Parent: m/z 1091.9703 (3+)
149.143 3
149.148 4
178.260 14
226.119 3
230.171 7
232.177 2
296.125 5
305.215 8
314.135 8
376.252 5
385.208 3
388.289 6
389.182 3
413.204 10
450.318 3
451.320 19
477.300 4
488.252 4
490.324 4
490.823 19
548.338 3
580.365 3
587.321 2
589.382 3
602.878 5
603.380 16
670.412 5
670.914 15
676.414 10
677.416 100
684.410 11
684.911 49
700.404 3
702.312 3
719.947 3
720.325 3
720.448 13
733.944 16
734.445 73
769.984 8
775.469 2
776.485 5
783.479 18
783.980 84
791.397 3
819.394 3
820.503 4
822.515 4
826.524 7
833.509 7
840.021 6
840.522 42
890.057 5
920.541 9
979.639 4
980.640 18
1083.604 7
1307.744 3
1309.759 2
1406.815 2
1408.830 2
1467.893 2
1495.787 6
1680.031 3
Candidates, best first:
#1 [+304.2071]-ATAK[+304.2071]PQYVVLVPSEVYSGVPEK[+304.2071] 0.99
Monoisotopic mass: 3272.8842 Da; Error: +1.5 ppm; Explained intensity: 73%; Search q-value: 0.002; Cleavage: one end was not made by the enzyme; Order not fixed by the main ion series: P5-Q6, P12-V15
Fragment matches:
| m/z | ion |
|---|---|
| 451.320 | y1 |
| 580.365 | y2 |
| 677.416 | y3 |
| 776.485 | y4 |
| 833.509 | y5 |
| 920.541 | y6 |
| 1083.604 | y7 |
| 1495.787 | y11 |
| 376.252 | b1 |
| 477.300 | b2 |
| 548.338 | b3 |
| 980.640 | b4 |
| 490.823 | b4++ |
| 603.380 | b6++ |
| 684.911 | b7++ |
| 1467.893 | b8 |
| 734.445 | b8++ |
| 783.980 | b9++ |
| 1680.031 | b10 |
| 840.522 | b10++ |
| 890.057 | b11++ |
| 775.469 | b9-NH3++ |
| 226.119 | int(PQ) |
| 296.125 | int(PSE-H2O) |
| 314.135 | int(PSE) |
| 389.182 | int(PQY) |
| 413.204 | int(VPSE) |
| 488.252 | int(PQYV) |
| 587.321 | int(PQYVV) |
| 700.404 | int(PQYVVL) |
| 305.215 | tag ion |

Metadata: The material is from Mus musculus. The sample: material: heart. Proteins were cut into peptides with trypsin. These are HCD spectra acquired on Orbitrap Fusion Lumos.